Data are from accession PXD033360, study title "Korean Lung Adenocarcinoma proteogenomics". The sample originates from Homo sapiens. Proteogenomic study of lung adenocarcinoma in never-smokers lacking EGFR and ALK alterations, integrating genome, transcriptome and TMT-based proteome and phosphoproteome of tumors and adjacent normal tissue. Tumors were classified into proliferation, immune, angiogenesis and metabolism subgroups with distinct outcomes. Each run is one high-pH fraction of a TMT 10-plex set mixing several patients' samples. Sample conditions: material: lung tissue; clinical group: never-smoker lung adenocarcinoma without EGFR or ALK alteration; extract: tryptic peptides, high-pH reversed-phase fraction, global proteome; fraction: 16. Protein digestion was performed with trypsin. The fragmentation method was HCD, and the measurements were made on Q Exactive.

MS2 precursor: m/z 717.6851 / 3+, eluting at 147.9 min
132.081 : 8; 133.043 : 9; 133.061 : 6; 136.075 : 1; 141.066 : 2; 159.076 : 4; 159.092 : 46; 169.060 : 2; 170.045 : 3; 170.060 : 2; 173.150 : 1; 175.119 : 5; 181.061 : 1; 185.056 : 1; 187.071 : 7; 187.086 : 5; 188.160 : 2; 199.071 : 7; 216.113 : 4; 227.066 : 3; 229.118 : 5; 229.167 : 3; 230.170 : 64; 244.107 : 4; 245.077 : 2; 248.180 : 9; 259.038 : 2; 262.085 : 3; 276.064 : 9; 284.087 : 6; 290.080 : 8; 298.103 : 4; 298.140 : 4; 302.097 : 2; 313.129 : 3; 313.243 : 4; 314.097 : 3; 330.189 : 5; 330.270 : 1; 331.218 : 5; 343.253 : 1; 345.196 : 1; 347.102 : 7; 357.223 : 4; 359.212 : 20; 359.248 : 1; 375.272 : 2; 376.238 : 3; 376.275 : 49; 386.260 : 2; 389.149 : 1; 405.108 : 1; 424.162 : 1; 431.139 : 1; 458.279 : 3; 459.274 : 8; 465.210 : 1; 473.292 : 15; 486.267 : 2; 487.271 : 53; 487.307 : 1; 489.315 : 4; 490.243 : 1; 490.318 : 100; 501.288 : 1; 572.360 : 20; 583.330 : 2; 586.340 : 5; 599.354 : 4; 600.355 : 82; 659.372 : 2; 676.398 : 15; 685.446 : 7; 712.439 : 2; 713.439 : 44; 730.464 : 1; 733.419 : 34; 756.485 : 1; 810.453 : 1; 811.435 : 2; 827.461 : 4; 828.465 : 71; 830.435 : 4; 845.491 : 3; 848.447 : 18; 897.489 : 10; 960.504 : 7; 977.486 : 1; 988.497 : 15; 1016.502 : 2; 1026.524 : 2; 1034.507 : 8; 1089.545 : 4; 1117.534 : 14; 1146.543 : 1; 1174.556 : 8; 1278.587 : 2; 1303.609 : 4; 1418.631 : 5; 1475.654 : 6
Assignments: 376.28: y1, 490.32: y2, 676.40: y3, 733.42: y4, 848.45: y5, 977.49: y6, 1034.51: y7, 359.21: b1, 487.27: b2, 600.36: b3, 713.44: b4, 828.47: b5, 988.50: b6, 1117.53: b7, 1174.56: b8, 1303.61: b9, 1418.63: b10, 1475.65: b11, 359.25: y1-NH3, 473.29: y2-NH3, 659.37: y3-NH3, 330.19: y3-NH3++, 830.44: y5-H2O, 1016.50: y7-H2O, 583.33: b3-NH3, 810.45: b5-H2O, 811.44: b5-NH3, 331.22: a1, 459.27: a2, 572.36: a3, 685.45: a4, 960.50: a6, 1089.55: a7, 159.08: int(EG-CO), 169.06: int(EG-H2O), 187.07: int(EG), 216.11: int(GW-CO), 227.07: int(ED-H2O), 229.12: int(LD), 244.11: int(GW), 245.08: int(ED), 262.09: int(C(+57.02)E-CO), 276.06: int(DC(+57.02)), 284.09: int(GED-H2O), 290.08: int(C(+57.02)E), 302.10: int(GED), 347.10: int(C(+57.02)EG), 389.15: int(LDC(+57.02)), 405.11: int(DC(+57.02)E), 431.14: int(EGED), 133.04: imm(C(cam)), 159.09: imm(W), 230.17: tag ion
Putative IDs:
* (+229.16)-EQLLDC(+57.02)EGEDGWNK(+229.16) (prob. 99%)
Mass error: -1.0 ppm
Backbone bonds with an ion: 13 of 13
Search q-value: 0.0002